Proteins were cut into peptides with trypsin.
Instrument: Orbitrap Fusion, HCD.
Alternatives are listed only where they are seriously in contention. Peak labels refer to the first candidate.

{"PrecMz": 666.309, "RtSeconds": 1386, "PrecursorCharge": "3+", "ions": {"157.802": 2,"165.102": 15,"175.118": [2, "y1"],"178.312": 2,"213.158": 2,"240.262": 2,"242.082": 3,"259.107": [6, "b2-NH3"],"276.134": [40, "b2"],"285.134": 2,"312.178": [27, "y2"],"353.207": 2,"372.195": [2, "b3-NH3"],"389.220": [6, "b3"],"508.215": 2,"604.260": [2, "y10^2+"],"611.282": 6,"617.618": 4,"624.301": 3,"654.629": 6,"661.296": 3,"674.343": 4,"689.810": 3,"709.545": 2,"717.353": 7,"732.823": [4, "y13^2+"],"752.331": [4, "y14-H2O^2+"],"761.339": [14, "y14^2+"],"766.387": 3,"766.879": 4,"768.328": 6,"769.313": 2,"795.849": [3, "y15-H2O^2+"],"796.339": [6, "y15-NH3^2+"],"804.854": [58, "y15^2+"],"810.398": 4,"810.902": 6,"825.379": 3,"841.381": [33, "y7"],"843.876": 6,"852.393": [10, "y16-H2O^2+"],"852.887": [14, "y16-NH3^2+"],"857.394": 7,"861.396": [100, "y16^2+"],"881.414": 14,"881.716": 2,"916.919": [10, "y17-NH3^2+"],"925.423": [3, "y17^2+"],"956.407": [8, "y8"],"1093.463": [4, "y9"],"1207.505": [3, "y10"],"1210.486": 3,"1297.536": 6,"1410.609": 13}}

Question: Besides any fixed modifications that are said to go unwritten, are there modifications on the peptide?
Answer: Negative.

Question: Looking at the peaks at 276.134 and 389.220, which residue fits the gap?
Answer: It works out to 113.086, which fits leucine or isoleucine (L/I) (residue mass 113.084).

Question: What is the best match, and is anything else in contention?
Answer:
- FQLSGSGLNHDPSTEDHR (confidence 99%)